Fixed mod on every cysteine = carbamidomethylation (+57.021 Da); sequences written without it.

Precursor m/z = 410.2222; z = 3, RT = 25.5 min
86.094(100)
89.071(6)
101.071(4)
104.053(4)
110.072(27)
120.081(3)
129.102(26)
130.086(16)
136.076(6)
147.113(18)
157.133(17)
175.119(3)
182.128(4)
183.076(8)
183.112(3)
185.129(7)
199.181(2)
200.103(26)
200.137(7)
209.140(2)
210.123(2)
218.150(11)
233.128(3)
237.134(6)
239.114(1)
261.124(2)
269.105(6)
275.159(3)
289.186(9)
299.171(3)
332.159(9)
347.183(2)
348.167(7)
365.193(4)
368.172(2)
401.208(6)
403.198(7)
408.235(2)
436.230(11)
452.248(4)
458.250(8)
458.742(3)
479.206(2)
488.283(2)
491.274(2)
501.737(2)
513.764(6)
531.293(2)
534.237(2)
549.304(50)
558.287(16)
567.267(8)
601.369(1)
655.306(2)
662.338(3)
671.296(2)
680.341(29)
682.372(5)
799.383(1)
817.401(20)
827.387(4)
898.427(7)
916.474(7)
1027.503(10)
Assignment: IAQVHMPYAAK
Confidence in the match: 99%
Elemental formula: C56H89N15O14S | Calculated monoisotopic mass: 1227.6434 Da | Mass error: +1.1 ppm | Intensity explained: 82% | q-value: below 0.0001 | Observed mass: 1227.645 Da
Ions assigned:
86.094: immonium L/I
101.071: immonium Q
104.053: immonium M
110.072: immonium H
129.102: y1-H2O
130.086: y1-NH3
136.076: immonium Y
147.113: y1
157.133: a2
185.129: b2
200.103: internal-AQ
200.137: y2-H2O
209.140: internal-VH-CO
218.150: y2
233.128: internal-PY-CO
237.134: internal-VH
261.124: internal-PY
269.105: internal-HM
275.159: b5++
289.186: y3
299.171: internal-AQV
332.159: y6-NH3++
365.193: internal-QVH
368.172: internal-VHM
403.198: internal-PYAA
436.230: internal-AQVH
452.248: y4
458.742: y8++
549.304: b5
558.287: y10++
662.338: b6-H2O
680.341: b6
817.401: y7
916.474: y8
1027.503: y9-NH3

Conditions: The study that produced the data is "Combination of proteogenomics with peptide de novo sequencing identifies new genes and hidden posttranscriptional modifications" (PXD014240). Sampled organism(s): Sordaria macrospora. Proteolytic enzyme: trypsin.